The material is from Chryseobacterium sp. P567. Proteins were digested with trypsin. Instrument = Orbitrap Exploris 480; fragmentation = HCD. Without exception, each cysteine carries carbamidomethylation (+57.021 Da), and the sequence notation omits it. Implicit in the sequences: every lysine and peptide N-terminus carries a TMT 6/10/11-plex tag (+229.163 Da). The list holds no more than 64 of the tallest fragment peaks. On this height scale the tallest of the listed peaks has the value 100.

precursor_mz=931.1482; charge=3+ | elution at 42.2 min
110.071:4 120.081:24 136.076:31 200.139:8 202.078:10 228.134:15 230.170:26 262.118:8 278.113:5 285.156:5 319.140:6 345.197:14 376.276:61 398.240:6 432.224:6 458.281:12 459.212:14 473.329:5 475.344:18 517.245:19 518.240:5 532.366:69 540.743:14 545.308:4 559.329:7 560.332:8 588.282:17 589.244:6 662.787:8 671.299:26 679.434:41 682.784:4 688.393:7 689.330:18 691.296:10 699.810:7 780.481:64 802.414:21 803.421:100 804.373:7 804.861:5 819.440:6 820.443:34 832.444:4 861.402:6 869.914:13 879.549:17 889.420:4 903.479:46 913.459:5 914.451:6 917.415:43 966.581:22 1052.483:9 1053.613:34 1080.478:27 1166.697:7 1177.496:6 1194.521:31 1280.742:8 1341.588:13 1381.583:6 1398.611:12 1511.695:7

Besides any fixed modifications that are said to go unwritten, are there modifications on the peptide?
None to report.

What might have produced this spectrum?
1) DGDATNNYNFGLNLSSVTFGVK [secure]

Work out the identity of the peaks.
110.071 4 n/a
120.081 24 Imm-F
136.076 31 Imm-Y
200.139 8 internal LN-CO
202.078 10 n/a
228.134 15 internal LN
230.170 26 tag ion
262.118 8 internal NF
278.113 5 internal NY
285.156 5 internal GLN
319.140 6 internal NFG
345.197 14 b(1)
376.276 61 y(1)
398.240 6 internal GLNL
432.224 6 internal NFGL
458.281 12 n/a
459.212 14 n/a
473.329 5 n/a
475.344 18 y(2)
517.245 19 b(3)
518.240 5 n/a
532.366 69 y(3)
540.743 14 n/a
545.308 4 n/a
559.329 7 n/a
560.332 8 n/a
588.282 17 b(4)
589.244 6 n/a
662.787 8 n/a
671.299 26 n/a
679.434 41 y(4)
682.784 4 n/a
688.393 7 n/a
689.330 18 b(5)
691.296 10 n/a
699.810 7 n/a
780.481 64 y(5)
802.414 21 n/a
803.421 100 n/a
804.373 7 n/a
804.861 5 n/a
819.440 6 n/a
820.443 34 n/a
832.444 4 n/a
861.402 6 n/a
869.914 13 n/a
879.549 17 y(6)
889.420 4 a(7)
903.479 46 n/a
913.459 5 n/a
914.451 6 n/a
917.415 43 b(7)
966.581 22 y(7)
1052.483 9 a(8)
1053.613 34 y(8)
1080.478 27 b(8)
1166.697 7 y(9)
1177.496 6 b(9)-NH3
1194.521 31 b(9)
1280.742 8 y(10)
1341.588 13 b(10)
1381.583 6 b(11)-NH3
1398.611 12 b(11)
1511.695 7 b(12)

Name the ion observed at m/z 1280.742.
The peak at m/z 1280.742 is y(10): the last 10 residues (NLSSVTFGVK), charge 1+.

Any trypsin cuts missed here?
Missed cleavages: none.

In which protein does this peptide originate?
Porin family protein (EU348_02495, A0A411DI92, Chryseobacterium indologenes), residues 192 to 213.